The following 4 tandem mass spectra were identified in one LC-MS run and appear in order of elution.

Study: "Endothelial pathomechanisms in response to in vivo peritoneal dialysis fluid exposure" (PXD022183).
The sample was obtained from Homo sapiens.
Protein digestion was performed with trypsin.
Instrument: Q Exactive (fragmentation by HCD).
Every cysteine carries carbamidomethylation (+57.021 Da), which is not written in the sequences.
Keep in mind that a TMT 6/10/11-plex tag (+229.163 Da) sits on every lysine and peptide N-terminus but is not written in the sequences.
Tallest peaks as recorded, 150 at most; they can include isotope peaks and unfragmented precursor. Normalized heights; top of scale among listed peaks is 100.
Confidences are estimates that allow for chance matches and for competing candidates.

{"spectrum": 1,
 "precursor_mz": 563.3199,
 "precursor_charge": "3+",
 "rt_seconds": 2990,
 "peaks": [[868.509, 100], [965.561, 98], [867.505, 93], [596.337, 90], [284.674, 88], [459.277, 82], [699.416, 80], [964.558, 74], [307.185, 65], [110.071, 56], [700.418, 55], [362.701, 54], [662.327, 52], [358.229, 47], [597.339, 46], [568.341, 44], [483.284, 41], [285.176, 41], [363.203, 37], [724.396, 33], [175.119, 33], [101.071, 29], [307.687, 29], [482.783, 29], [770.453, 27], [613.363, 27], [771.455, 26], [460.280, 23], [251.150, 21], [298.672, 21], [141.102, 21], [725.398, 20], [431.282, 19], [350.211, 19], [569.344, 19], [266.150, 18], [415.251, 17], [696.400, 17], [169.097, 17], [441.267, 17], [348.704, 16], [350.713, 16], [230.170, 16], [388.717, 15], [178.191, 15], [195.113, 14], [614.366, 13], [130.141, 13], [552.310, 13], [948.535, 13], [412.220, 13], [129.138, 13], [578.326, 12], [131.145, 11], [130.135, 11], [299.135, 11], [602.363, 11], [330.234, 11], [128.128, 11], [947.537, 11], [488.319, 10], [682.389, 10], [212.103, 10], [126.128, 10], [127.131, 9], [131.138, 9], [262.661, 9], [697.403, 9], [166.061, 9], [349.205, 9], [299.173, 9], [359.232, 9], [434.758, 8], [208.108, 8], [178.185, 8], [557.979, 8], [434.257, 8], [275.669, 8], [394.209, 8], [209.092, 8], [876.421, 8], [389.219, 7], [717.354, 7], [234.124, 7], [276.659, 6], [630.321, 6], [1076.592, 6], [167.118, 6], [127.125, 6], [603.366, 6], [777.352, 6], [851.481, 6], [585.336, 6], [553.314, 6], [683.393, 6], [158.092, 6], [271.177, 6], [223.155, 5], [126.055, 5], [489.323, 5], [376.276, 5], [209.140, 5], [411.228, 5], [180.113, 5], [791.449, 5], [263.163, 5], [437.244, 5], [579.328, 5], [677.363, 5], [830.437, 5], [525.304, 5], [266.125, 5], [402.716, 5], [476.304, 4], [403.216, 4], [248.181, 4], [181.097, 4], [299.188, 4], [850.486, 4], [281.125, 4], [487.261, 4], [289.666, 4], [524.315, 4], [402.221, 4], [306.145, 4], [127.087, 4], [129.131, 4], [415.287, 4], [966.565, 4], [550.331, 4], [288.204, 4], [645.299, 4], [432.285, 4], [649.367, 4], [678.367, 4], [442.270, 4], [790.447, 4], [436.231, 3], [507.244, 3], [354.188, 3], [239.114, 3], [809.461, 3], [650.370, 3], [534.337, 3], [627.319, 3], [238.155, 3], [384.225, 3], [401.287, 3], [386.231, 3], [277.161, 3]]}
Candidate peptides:
#1 QTHQPPAPNSLIR, probability 0.99
What each peak is: [(101.071, "imm. Q"), (110.071, "imm. H"), (126.128, "tag reporter"), (127.125, "tag reporter"), (127.131, "tag reporter"), (128.128, "tag reporter"), (129.131, "tag reporter"), (129.138, "tag reporter"), (130.135, "tag reporter"), (130.141, "tag reporter"), (131.138, "tag reporter"), (131.145, "tag reporter"), (141.102, "PA-CO internal"), (158.092, "y1-NH3"), (167.118, "PP-CO internal"), (169.097, "PA internal"), (175.119, "y1"), (195.113, "PP internal"), (212.103, "PN internal"), (230.170, "tag ion"), (239.114, "TH internal"), (266.125, "HQ internal"), (266.150, "PPA internal"), (271.177, "y2-NH3"), (281.125, "PNS-H2O internal"), (288.204, "y2"), (289.666, "b3-H2O²⁺"), (298.672, "b3²⁺"), (299.135, "PNS internal"), (299.173, "b3²⁺ isotope"), (330.234, "a1"), (350.211, "y6²⁺"), (350.713, "y6²⁺ isotope"), (354.188, "b4-NH3²⁺"), (358.229, "b1"), (359.232, "b1 isotope"), (362.701, "b4²⁺"), (363.203, "PPAP internal"), (394.209, "QPPA internal"), (401.287, "y3"), (402.221, "b5-H2O²⁺"), (402.716, "b5-NH3²⁺"), (403.216, "b5-NH3²⁺ isotope"), (411.228, "b5²⁺"), (412.220, "PNSL internal"), (431.282, "a2"), (432.285, "a2 isotope"), (434.257, "y8²⁺"), (434.758, "y8²⁺ isotope"), (441.267, "b2-H2O"), (442.270, "b2-H2O isotope"), (459.277, "b2"), (460.280, "b2 isotope"), (482.783, "y9²⁺"), (488.319, "y4"), (489.323, "y4 isotope"), (525.304, "PNSLI internal"), (568.341, "a3"), (569.344, "a3 isotope"), (578.326, "b3-H2O"), (579.328, "b3-H2O isotope"), (585.336, "y5-NH3"), (596.337, "b3"), (597.339, "b3 isotope"), (602.363, "y5"), (603.366, "y5 isotope"), (682.389, "y6-NH3"), (683.393, "y6-NH3 isotope"), (696.400, "a4"), (697.403, "a4 isotope"), (699.416, "y6"), (700.418, "y6 isotope"), (724.396, "b4"), (725.398, "b4 isotope"), (770.453, "y7"), (771.455, "y7 isotope"), (850.486, "y8-NH3"), (867.505, "y8"), (868.509, "y8 isotope"), (947.537, "y9-NH3"), (948.535, "y9-NH3 isotope"), (964.558, "y9")]

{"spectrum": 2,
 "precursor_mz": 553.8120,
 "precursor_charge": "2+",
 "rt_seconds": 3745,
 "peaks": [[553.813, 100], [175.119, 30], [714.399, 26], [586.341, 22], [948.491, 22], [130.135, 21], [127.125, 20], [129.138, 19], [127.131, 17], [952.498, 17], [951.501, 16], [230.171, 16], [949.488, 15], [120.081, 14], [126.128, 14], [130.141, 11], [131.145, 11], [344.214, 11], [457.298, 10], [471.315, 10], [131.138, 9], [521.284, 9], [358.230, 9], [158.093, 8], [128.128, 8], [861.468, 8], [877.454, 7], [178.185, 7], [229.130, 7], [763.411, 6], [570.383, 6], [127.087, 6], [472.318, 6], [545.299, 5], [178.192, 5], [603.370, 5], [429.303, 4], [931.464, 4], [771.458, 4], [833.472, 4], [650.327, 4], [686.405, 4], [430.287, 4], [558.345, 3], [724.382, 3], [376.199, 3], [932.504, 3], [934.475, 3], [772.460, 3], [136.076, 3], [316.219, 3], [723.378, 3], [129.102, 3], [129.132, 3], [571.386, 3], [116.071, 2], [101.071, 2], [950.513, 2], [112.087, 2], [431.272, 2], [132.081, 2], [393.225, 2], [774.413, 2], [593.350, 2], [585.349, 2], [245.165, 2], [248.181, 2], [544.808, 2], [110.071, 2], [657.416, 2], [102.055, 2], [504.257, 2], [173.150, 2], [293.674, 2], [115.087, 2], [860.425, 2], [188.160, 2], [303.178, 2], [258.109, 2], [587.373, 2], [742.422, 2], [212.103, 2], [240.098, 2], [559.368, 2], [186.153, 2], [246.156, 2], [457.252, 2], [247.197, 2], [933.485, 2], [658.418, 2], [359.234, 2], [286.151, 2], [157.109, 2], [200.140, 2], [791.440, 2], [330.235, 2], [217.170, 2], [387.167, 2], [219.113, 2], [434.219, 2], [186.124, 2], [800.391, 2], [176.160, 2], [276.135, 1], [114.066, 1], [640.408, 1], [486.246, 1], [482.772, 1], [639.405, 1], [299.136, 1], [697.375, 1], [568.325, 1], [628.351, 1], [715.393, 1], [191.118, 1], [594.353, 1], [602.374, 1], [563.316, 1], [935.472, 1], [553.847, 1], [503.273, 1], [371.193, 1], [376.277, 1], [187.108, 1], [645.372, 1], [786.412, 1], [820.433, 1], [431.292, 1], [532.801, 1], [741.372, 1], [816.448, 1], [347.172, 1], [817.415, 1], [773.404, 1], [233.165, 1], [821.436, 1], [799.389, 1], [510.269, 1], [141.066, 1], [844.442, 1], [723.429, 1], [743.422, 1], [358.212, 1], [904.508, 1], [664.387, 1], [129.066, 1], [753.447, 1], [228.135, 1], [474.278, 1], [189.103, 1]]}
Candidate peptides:
#1 NLEQFAR, probability 0.99
What each peak is: [(101.071, "imm. Q"), (102.055, "imm. E"), (112.087, "imm. R-NH3"), (120.081, "imm. F"), (126.128, "tag reporter"), (127.125, "tag reporter"), (127.131, "tag reporter"), (128.128, "tag reporter"), (129.132, "tag reporter"), (129.138, "tag reporter"), (130.135, "tag reporter"), (130.141, "tag reporter"), (131.138, "tag reporter"), (131.145, "tag reporter"), (157.109, "y1-H2O"), (158.093, "y1-NH3"), (175.119, "y1"), (191.118, "FA-CO internal"), (219.113, "FA internal"), (229.130, "y2-NH3"), (230.171, "tag ion"), (240.098, "EQ-H2O internal"), (246.156, "y2"), (258.109, "EQ internal"), (276.135, "QF internal"), (316.219, "a1"), (344.214, "b1"), (347.172, "QFA internal"), (371.193, "LEQ internal"), (376.199, "y3-NH3"), (393.225, "y3"), (429.303, "a2"), (457.298, "b2"), (503.273, "y4-H2O"), (504.257, "y4-NH3"), (521.284, "y4"), (544.808, "precursor-H2O²⁺"), (545.299, "precursor-NH3²⁺"), (553.813, "precursor²⁺"), (558.345, "a3"), (568.325, "b3-H2O"), (586.341, "b3"), (650.327, "y5"), (686.405, "a4"), (697.375, "b4-NH3"), (714.399, "b4"), (763.411, "y6"), (833.472, "a5"), (844.442, "b5-NH3"), (861.468, "b5"), (904.508, "a6"), (932.504, "b6")]

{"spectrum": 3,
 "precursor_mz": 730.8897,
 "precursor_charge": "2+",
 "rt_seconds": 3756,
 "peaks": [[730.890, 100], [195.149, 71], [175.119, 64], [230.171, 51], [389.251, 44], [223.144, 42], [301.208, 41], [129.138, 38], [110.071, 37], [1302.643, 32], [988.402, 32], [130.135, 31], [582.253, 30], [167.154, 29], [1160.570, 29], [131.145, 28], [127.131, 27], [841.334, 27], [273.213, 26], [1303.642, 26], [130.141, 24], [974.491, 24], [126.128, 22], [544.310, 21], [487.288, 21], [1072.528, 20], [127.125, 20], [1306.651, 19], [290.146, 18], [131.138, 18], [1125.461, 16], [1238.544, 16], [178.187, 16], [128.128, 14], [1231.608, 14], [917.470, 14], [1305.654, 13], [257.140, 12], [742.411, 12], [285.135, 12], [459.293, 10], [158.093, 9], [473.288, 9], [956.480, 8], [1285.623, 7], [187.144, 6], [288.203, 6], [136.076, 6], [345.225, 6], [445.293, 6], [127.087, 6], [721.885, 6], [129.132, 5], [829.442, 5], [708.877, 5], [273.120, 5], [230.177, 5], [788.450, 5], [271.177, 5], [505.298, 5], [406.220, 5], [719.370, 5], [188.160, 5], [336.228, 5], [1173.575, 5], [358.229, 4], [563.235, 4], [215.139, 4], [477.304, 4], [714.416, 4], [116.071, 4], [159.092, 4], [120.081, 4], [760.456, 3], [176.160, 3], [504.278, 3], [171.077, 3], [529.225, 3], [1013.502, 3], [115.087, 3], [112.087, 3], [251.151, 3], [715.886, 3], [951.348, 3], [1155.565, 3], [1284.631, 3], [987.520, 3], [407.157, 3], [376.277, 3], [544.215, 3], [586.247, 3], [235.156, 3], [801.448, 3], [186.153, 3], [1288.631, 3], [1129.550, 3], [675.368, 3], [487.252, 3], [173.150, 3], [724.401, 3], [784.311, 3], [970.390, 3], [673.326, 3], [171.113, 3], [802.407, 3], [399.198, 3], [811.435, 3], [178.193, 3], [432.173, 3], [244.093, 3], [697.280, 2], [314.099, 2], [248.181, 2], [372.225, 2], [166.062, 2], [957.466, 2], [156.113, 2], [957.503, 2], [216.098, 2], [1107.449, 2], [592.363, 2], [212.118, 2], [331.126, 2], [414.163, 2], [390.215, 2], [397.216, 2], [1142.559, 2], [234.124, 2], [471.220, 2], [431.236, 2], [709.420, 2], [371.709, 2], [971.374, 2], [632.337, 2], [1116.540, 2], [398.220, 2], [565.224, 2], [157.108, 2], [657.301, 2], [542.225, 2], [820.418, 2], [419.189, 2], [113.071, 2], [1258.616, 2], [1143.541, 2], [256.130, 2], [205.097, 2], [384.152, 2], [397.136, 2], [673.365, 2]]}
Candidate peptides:
#1 AWGPTSQDTIR, probability 0.99
What each peak is: [(112.087, "imm. R-NH3"), (126.128, "tag reporter"), (127.125, "tag reporter"), (127.131, "tag reporter"), (128.128, "tag reporter"), (129.132, "tag reporter"), (129.138, "tag reporter"), (130.135, "tag reporter"), (130.141, "tag reporter"), (131.138, "tag reporter"), (131.145, "tag reporter"), (157.108, "y1-H2O"), (158.093, "y1-NH3"), (159.092, "imm. W"), (175.119, "y1"), (230.171, "tag ion"), (256.130, "GPT internal"), (271.177, "y2-NH3"), (273.213, "a1"), (288.203, "y2"), (301.208, "b1"), (331.126, "SQD internal"), (372.225, "y3-NH3"), (389.251, "y3"), (432.173, "TSQD internal"), (459.293, "a2"), (487.252, "y4-NH3"), (487.288, "b2"), (504.278, "y4"), (529.225, "PTSQD internal"), (544.310, "b3"), (632.337, "y5"), (714.416, "a5"), (719.370, "y6"), (721.885, "precursor-H2O²⁺"), (724.401, "b5-H2O"), (730.890, "precursor²⁺"), (742.411, "b5"), (801.448, "a6"), (802.407, "y7-H2O"), (811.435, "b6-H2O"), (820.418, "y7"), (829.442, "b6"), (917.470, "y8"), (956.480, "y9-H2O"), (957.466, "y9-NH3"), (957.503, "b7"), (974.491, "y9"), (1072.528, "b8"), (1142.559, "y10-H2O"), (1143.541, "y10-NH3"), (1155.565, "b9-H2O"), (1160.570, "y10"), (1173.575, "b9")]

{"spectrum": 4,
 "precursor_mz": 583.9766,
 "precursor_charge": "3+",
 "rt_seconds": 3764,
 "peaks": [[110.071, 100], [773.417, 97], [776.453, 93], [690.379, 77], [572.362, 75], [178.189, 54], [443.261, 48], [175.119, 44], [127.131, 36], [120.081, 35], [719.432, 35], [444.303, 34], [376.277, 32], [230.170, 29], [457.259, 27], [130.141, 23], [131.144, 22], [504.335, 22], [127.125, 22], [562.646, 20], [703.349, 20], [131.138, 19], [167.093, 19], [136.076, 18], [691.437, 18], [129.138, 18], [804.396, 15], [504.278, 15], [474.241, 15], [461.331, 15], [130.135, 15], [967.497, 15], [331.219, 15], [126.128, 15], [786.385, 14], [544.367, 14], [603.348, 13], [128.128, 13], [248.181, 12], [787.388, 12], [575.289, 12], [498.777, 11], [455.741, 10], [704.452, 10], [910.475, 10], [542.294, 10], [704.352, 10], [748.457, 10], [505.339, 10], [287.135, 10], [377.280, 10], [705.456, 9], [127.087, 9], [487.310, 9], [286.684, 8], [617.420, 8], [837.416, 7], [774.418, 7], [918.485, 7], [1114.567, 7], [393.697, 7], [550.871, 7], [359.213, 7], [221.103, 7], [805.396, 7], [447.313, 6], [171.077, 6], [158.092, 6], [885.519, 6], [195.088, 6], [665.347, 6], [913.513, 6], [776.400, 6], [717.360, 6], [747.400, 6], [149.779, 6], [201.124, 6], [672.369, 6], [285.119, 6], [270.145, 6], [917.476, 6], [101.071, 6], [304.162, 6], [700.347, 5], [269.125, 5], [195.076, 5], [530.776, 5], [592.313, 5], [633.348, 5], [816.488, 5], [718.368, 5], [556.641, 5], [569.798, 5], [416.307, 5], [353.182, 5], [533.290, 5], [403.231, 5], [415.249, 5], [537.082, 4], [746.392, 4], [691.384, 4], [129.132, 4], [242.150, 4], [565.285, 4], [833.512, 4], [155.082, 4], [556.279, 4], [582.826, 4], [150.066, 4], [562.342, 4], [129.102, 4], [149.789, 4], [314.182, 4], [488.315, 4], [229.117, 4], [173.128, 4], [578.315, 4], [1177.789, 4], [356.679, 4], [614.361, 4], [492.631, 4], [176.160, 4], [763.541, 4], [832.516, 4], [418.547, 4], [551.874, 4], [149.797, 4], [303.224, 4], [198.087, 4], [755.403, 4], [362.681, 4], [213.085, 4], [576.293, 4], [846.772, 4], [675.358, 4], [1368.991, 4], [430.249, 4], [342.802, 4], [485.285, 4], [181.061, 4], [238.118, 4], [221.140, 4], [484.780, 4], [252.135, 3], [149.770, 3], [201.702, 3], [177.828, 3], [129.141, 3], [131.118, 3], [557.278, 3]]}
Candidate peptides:
#1 TLQFGHM[+15.9949]SVTVER, probability 0.99
What each peak is: [(101.071, "imm. Q"), (110.071, "imm. H"), (120.081, "imm. F"), (126.128, "tag reporter"), (127.125, "tag reporter"), (127.131, "tag reporter"), (128.128, "tag reporter"), (129.132, "tag reporter"), (129.138, "tag reporter"), (129.141, "tag reporter"), (130.135, "tag reporter"), (130.141, "tag reporter"), (131.138, "tag reporter"), (131.144, "tag reporter"), (158.092, "y1-NH3"), (167.093, "GH-CO internal"), (173.128, "VT-CO internal"), (175.119, "y1"), (195.088, "GH internal"), (201.124, "VT internal"), (229.117, "VE internal"), (230.170, "tag ion"), (242.150, "LQ internal"), (287.135, "y2-NH3"), (303.224, "a1"), (304.162, "y2"), (331.219, "b1"), (403.231, "y3"), (416.307, "a2"), (444.303, "b2"), (457.259, "b6²⁺"), (504.278, "y4"), (530.776, "b7²⁺"), (544.367, "a3"), (562.646, "precursor-CH4SO³⁺"), (565.285, "b8-H2O²⁺"), (572.362, "b3"), (603.348, "y5"), (665.347, "b10-H2O²⁺"), (672.369, "y6-H2O"), (690.379, "y6"), (691.384, "y6 isotope"), (691.437, "a4"), (719.432, "b4"), (748.457, "a5"), (773.417, "y7-CH4SO"), (774.418, "y7-CH4SO isotope"), (776.453, "b5"), (837.416, "y7"), (885.519, "a6"), (910.475, "y8-CH4SO"), (913.513, "b6"), (967.497, "y9-CH4SO"), (1114.567, "y10-CH4SO")]